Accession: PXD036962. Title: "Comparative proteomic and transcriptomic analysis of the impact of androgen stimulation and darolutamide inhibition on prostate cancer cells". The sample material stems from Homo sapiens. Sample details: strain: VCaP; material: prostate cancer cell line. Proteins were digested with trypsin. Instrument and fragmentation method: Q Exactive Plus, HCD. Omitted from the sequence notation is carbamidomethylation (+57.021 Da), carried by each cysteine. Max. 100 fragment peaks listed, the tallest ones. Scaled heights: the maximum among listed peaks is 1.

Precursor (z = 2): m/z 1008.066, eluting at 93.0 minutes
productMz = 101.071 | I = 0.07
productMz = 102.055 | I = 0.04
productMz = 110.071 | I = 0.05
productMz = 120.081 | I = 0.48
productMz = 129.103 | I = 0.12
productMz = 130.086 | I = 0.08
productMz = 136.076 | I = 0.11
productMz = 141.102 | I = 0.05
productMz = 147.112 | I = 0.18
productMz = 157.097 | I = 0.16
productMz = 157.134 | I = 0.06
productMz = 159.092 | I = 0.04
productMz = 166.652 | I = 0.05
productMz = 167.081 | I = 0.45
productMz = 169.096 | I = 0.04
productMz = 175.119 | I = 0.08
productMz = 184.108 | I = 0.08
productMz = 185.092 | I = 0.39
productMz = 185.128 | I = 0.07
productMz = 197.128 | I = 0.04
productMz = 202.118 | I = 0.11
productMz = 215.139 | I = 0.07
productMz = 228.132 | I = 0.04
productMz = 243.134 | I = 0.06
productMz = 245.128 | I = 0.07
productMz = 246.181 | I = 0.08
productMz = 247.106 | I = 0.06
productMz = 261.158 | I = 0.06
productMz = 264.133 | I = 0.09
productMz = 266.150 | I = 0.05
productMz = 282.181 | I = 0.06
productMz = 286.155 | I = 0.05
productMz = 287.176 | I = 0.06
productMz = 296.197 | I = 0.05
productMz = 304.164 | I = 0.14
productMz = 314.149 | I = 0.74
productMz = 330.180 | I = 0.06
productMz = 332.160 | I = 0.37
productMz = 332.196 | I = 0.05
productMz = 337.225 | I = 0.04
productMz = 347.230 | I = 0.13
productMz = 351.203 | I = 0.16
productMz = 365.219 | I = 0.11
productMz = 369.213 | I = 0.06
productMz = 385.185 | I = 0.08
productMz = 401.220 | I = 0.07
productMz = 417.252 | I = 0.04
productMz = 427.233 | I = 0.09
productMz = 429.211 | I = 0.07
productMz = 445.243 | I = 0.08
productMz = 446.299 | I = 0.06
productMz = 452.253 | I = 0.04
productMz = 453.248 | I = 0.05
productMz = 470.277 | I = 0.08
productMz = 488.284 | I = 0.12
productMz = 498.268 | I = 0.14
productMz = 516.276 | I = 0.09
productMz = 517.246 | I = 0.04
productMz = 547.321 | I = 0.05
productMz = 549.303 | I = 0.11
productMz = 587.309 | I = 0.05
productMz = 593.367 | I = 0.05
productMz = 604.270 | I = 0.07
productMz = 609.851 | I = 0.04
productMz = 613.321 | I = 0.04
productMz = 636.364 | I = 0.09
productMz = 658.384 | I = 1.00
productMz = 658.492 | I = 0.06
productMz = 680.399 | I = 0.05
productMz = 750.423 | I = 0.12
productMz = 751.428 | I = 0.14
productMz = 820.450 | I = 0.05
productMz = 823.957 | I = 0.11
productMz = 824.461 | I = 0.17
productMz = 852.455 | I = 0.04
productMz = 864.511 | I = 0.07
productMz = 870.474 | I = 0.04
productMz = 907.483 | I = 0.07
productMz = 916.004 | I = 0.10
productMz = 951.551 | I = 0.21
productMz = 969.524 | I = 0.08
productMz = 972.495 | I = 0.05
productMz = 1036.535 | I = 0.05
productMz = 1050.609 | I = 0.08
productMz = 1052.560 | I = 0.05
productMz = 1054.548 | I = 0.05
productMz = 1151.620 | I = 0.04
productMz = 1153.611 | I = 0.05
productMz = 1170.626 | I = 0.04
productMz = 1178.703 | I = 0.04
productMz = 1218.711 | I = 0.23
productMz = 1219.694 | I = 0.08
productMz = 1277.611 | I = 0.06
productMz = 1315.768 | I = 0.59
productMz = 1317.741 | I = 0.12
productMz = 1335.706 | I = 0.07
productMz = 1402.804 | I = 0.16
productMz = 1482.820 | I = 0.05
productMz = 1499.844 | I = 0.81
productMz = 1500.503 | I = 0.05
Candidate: LAPSFPSPPAVSIASFVTVK
Estimated probability: 99%
Chemical formula: C96H151N21O26 | Theoretical neutral mass: 2014.1139 Da | Share of listed intensity explained: 74% | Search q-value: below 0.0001 | Protein match: Pogo transposable element with ZNF domain (POGZ, Q7Z3K3) | Taxon: Homo sapiens | Order taken from the database: L1-A2, P9-A10
Assignments: Imm-F (120.081); y1-H2O (129.103); y1-NH3 (130.086); internal AP-CO (141.102); y1 (147.112); internal PS-CO (157.097); a2 (157.134); internal PS-H2O (167.081); internal AP (169.096); internal PS (185.092); b2 (185.128); internal FP (245.128); y2 (246.181); internal PPA (266.150); b3 (282.181); internal PSF-H2O (314.149); internal PSF (332.160); y3 (347.230); b4-H2O (351.203); internal PPAV (365.219); b4 (369.213); internal PSFP (429.211); y4 (446.299); internal PPAVS (452.253); a5 (488.284); b5-H2O (498.268); b5 (516.276); internal PSPPAV (549.303); y5 (593.367); y12 2+ (609.851); y13 2+ (658.384); y6 (680.399); y15 2+ (750.423); y7 (751.428); y16 2+ (823.957); y16 2+ iso1 (824.461); y8 (864.511); y18-NH3 2+ (907.483); y18 2+ (916.004); y9 (951.551); y10 (1050.609); b12 (1151.620); y12 (1218.711); y13 (1315.768); b14-H2O (1317.741); b14 (1335.706); y14 (1402.804); y15-NH3 (1482.820); y15 (1499.844)